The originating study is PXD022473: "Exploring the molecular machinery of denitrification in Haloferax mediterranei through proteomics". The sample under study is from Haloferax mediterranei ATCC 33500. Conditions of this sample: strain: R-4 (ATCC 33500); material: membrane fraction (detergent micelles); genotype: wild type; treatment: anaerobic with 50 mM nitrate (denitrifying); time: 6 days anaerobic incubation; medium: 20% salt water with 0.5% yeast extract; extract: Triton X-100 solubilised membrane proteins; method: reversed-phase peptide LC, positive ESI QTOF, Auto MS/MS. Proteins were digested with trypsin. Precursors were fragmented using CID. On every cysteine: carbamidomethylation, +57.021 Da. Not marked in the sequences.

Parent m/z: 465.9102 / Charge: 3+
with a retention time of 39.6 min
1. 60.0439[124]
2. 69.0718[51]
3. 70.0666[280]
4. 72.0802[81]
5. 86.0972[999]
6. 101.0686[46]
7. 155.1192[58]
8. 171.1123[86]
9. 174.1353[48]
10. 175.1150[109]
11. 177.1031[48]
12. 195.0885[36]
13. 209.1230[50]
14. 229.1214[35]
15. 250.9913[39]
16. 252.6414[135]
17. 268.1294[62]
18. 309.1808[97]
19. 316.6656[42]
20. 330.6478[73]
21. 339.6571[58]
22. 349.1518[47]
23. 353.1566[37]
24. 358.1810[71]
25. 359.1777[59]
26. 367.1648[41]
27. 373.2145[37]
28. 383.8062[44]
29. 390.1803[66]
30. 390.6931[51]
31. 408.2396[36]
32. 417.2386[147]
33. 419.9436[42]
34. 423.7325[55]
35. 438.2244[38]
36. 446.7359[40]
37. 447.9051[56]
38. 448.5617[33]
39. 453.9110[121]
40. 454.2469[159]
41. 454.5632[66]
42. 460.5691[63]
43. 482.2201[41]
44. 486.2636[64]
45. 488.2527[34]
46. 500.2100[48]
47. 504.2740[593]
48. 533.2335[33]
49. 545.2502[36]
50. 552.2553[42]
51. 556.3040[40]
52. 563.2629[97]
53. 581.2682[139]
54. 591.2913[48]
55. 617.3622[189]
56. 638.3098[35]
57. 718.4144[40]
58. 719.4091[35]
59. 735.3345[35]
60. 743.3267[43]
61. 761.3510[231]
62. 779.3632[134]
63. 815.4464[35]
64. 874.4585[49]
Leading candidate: EVGHASPTISLER
ID confidence: almost certain, 99%
Molecular formula: C59H98N18O21
Calculated monoisotopic mass: 1394.7154 Da
Precursor mass error: -4.7 ppm
Explained intensity: 67%
Cleavages seen: 7 of 12
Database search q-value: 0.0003
Measured neutral mass: 1394.709 Da
Annotation: Imm-L/I at 86.0972; y4 at 504.2740; Imm-P at 70.0666; b8-H2O at 761.3510; y5 at 617.3622; y3 at 417.2386; b6 at 581.2682; y4++ at 252.6414; b8 at 779.3632; Imm-S at 60.0439; y1 at 175.1150; y5++ at 309.1808; b6-H2O at 563.2629; Imm-V at 72.0802; b8++ at 390.1803; y4-H2O at 486.2636; b3-H2O at 268.1294; b7++ at 339.6571; y3++ at 209.1230; b9-H2O at 874.4585; b9++ at 446.7359; y6 at 718.4144; internal-GHAS at 353.1566; y7++ at 408.2396; internal-GH at 195.0885; y7 at 815.4464; b2 at 229.1214